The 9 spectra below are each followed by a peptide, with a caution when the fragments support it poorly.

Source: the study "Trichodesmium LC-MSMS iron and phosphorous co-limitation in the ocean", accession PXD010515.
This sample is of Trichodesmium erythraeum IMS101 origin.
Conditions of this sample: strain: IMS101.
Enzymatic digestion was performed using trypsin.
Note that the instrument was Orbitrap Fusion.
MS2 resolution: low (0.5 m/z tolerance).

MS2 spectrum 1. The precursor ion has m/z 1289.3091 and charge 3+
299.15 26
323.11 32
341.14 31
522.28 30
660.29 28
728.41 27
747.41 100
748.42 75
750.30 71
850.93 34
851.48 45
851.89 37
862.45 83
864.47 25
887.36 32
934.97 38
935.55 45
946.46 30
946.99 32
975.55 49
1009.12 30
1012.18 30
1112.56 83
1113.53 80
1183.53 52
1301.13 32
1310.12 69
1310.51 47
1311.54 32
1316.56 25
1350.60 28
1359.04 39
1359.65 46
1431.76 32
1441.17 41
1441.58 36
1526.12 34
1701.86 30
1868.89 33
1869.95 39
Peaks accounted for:
862.45,y17++
1112.56,y10+
864.47,y8+
Match: FARYFRETIAQQLELEM[+15.9949]VAILGGTFTMGSPESEK (0.30); FARYFRETIAQQLELEMVAILGGTFTM[+15.9949]GSPESEK (0.15); other (0.55)
The fragments leave the site open.

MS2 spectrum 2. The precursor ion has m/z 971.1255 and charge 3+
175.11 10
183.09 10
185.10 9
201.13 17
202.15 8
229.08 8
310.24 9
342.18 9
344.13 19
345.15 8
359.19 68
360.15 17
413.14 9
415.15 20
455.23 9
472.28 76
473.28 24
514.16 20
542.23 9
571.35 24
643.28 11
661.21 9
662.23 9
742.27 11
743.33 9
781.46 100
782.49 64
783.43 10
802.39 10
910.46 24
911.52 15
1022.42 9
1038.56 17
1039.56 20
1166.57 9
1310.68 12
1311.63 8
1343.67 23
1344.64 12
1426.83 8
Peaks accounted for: nothing assigned
Match: no peptide assigned

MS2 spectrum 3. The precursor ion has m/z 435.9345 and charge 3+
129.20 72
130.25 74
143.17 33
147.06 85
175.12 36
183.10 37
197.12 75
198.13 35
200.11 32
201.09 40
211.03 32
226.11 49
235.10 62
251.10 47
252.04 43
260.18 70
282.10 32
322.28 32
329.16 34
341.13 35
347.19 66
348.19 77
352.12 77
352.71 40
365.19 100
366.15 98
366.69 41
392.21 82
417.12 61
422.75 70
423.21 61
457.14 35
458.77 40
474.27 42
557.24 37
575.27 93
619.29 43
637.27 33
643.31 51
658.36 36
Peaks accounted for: nothing assigned
Match: no confident match

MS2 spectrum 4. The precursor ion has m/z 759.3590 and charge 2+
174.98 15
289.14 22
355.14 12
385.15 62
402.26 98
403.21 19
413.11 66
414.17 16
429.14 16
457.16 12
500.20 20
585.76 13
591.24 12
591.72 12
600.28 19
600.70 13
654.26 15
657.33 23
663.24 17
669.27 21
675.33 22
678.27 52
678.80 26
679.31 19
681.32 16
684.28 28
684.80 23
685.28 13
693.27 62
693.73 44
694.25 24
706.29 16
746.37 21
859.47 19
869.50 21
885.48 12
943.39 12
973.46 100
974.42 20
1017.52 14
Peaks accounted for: nothing assigned
Match: no reliable match

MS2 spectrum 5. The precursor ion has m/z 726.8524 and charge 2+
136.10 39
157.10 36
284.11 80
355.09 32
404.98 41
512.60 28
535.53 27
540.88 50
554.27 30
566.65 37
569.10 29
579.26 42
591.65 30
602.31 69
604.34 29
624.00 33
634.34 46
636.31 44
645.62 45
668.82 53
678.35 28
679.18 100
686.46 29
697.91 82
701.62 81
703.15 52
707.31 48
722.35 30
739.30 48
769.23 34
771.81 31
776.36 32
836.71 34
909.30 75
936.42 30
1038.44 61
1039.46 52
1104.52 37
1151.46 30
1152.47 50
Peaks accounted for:
284.11,b3-H2O+
909.30,y8+
1038.44,y9+
707.31,y6+
636.31,y5+
136.10,immonium Y
157.10,y1-H2O+
1151.46,y10+
Match: TSIIESDAPSYNR (0.90)

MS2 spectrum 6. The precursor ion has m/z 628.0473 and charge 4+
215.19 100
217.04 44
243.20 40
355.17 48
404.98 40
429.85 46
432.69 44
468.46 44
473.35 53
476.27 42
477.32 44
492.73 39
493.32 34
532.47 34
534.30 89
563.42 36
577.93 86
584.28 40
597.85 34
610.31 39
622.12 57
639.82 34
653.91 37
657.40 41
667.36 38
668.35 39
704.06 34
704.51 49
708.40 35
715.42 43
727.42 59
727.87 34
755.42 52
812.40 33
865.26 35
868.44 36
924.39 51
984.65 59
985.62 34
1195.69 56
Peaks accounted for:
215.19,a2+
727.42,y6+
1195.69,y10+
924.39,y16++
477.32,y4+
715.42,y12++
243.20,b2+
865.26,b8+
Match: LESEGM[+15.9949]SDTNPHLINQHISQDK (0.75); other (0.25)

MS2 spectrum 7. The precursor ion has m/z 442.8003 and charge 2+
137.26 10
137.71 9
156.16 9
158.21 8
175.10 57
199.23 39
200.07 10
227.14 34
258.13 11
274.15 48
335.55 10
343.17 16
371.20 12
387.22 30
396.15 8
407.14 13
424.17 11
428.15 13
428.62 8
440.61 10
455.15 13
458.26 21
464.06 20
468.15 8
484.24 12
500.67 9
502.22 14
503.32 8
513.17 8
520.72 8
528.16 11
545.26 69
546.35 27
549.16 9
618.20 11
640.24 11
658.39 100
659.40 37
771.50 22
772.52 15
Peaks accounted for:
658.39,y6+
545.26,y5+
175.10,y1+
199.23,a2+
659.40,y6+ 13C
227.14,b2+
546.35,y5+ 13C
771.50,y7+
458.26,y4+
484.24,b5+
158.21,y1-NH3+
Match: LLLSGIIR (0.95)

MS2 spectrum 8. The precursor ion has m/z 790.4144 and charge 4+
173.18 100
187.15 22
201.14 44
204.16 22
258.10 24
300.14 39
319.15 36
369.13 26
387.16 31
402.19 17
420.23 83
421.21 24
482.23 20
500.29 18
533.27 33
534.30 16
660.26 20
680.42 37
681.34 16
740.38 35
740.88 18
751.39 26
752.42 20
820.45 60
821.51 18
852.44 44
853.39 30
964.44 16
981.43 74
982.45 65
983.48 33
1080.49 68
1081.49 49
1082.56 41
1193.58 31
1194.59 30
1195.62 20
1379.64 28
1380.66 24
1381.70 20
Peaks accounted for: nothing assigned
Match: no reliable match

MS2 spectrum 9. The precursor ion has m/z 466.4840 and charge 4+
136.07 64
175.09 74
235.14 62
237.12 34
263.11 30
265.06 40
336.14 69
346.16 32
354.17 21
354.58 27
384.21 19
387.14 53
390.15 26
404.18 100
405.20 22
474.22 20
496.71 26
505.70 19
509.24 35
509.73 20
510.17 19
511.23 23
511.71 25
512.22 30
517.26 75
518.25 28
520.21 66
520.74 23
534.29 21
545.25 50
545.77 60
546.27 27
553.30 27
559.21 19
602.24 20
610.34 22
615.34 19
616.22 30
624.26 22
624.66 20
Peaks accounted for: nothing assigned
Match: unknown